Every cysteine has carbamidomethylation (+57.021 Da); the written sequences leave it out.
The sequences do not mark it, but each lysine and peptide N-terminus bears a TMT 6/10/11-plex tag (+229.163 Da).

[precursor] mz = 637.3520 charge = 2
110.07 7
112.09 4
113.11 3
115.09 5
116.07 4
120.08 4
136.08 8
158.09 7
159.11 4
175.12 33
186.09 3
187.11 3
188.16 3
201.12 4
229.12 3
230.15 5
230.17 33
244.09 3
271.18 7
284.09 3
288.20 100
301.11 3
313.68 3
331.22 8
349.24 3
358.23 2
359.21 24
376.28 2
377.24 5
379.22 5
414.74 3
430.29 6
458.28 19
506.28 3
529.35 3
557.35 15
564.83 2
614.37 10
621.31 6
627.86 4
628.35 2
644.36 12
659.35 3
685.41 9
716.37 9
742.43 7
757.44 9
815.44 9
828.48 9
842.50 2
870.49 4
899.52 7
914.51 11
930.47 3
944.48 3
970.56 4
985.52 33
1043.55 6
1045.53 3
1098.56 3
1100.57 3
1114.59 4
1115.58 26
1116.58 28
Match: EVVGAGQDIR as its M+1 isotope
Reliability: very likely
Mods: only the fixed ones
Chemical formula: C51[13C]4H94N15[15N]O18
Monoisotopic mass: 1271.7037 Da
Intensity explained: 65%
Backbone bonds with an ion: 9 of 9
Protein match: Valine--tRNA ligase (valS, Q5N3J4)
Position in protein: 572-581
Precursor neutral mass: 1272.689 Da (M+1 peak)
Ions assigned:
110.07 7 (unknown)
112.09 4 (imm R-NH3)
113.11 3 (unknown)
115.09 5 (unknown)
116.07 4 (unknown)
120.08 4 (unknown)
136.08 8 (unknown)
158.09 7 (y1-NH3)
159.11 4 (unknown)
175.12 33 (y1)
186.09 3 (int(GQ))
187.11 3 (unknown)
188.16 3 (unknown)
201.12 4 (int(DI-CO))
229.12 3 (int(DI))
230.15 5 (unknown)
230.17 33 (whole tag)
244.09 3 (int(QD))
271.18 7 (y2-NH3)
284.09 3 (unknown)
288.20 100 (y2)
301.11 3 (int(GQD))
313.68 3 (unknown)
331.22 8 (a1)
349.24 3 (unknown)
358.23 2 (unknown)
359.21 24 (b1)
376.28 2 (unknown)
377.24 5 (unknown)
379.22 5 (unknown)
414.74 3 (unknown)
430.29 6 (a2)
458.28 19 (b2)
506.28 3 (unknown)
529.35 3 (a3)
557.35 15 (b3)
564.83 2 (unknown)
614.37 10 (b4)
621.31 6 (unknown)
627.86 4 (prec-H2O++)
628.35 2 (prec-NH3++)
644.36 12 (unknown)
659.35 3 (y6)
685.41 9 (b5)
716.37 9 (y7)
742.43 7 (b6)
757.44 9 (unknown)
815.44 9 (y8)
828.48 9 (unknown)
842.50 2 (a7)
870.49 4 (b7)
899.52 7 (unknown)
914.51 11 (y9)
930.47 3 (unknown)
944.48 3 (unknown)
970.56 4 (unknown)
985.52 33 (b8)
1043.55 6 (unknown)
1045.53 3 (unknown)
1098.56 3 (unknown)
1100.57 3 (unknown)
1114.59 4 (unknown)
1115.58 26 (unknown)
1116.58 28 (unknown)

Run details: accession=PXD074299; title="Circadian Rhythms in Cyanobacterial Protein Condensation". Taxonomy: Synechococcus elongatus PCC 7942 = FACHB-805. The sample: strain: PCC 7942; time: dawn; extract: insoluble pellet fraction. Proteolysis was carried out with trypsin. Measured on Orbitrap Fusion Lumos (HCD).